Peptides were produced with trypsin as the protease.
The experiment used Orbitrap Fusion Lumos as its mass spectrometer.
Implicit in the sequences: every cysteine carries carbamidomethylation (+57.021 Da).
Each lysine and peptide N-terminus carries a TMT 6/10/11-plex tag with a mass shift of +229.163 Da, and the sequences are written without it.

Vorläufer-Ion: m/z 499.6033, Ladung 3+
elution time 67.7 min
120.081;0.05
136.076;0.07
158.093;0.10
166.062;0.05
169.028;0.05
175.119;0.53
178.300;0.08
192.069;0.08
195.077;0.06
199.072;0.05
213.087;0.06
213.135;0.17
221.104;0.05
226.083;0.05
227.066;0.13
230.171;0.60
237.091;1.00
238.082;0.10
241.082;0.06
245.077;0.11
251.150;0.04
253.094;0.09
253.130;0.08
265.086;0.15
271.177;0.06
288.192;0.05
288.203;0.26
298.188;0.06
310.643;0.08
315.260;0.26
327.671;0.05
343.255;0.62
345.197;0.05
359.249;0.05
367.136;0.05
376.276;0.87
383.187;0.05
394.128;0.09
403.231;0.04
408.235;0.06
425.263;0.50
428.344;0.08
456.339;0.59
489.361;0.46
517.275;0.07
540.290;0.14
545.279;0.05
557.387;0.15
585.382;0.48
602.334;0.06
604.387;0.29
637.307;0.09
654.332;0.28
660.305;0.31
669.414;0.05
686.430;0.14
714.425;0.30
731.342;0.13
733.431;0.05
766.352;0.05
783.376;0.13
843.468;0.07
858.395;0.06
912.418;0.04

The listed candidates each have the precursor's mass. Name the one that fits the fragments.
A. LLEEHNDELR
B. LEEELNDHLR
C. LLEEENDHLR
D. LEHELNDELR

C, i.e. LLEEENDHLR. The b and y ions that match come to 8 for A, 9 for B, 14 for C and 3 for D.

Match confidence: almost certain
Peaks accounted for: y1-17 (158.09) | y1 (175.12) | y3(2+) (213.14) | whole tag (230.17) | internal HL (251.15) | internal DH (253.09) | y2-17 (271.18) | y2 (288.20) | a1 (315.26) | y5(2+) (327.67) | b1 (343.26) | internal NDH (367.14) | y6-18(2+) (383.19) | y3-17 (408.24) | y3 (425.26) | a2 (428.34) | b2 (456.34) | y4 (540.29) | a3 (557.39) | b3 (585.38) | y5-17 (637.31) | y5 (654.33) | a4 (686.43) | b4 (714.43) | y6-17 (766.35) | y6 (783.38) | b5 (843.47) | y7 (912.42)
Looks chimeric with: DAEDALHNLDR, charge 3, m/z 499.92; its peaks: y3 (403.23) | y4 (517.28) | b3 (545.28) | b4 (660.31) | b5 (731.34)